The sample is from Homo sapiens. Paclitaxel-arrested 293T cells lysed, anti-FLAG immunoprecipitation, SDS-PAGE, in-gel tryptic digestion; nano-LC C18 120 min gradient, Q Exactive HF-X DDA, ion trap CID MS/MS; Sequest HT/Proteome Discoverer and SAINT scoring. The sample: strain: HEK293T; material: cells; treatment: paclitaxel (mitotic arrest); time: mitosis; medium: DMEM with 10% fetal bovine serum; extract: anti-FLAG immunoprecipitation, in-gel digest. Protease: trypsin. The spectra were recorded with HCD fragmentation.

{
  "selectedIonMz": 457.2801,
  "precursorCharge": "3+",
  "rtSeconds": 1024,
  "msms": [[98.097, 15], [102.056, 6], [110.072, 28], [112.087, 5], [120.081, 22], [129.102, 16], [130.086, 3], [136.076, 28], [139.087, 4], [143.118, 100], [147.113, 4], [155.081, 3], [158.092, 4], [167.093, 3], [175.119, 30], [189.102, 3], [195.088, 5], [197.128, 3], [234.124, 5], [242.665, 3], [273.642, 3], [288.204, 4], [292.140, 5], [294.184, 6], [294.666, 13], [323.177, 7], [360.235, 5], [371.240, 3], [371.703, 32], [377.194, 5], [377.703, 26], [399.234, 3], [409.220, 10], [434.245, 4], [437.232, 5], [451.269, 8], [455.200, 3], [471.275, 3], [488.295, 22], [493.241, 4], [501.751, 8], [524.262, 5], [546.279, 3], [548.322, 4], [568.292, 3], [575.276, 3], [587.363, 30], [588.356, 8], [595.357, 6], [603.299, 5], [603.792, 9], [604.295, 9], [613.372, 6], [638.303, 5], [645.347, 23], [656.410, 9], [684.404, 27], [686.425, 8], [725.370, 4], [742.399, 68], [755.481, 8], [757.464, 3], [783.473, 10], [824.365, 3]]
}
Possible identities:
1. IRELTAVVQK[Carbamidomethyl]R | 0.90
PTMs: carbamidomethylation on K10
Theoretical neutral mass: 1368.8201 Da
Intensity explained: 26%
Cleavages seen: 7 of 10
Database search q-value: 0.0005
From protein: Small ribosomal subunit protein uS3 (RPS3, P23396)
Location: 66-76
Organism: Homo sapiens
Precursor neutral mass: 1368.818 Da
Order not shown by the fragments: I1-E3, L4-T5
Peak assignments:
  175.119 y1
  587.363 y4
  684.404 b6
  488.295 y3
  783.473 b7
  656.410 a6
  755.481 a7
  686.425 y5
  613.372 b5
  102.056 imm(E)
  294.184 y4 2+
  595.357 b5-H2O
  360.235 y2
  112.087 imm(R-NH3)
  158.092 y1-NH3
  371.240 a3
  757.464 y6
  399.234 b3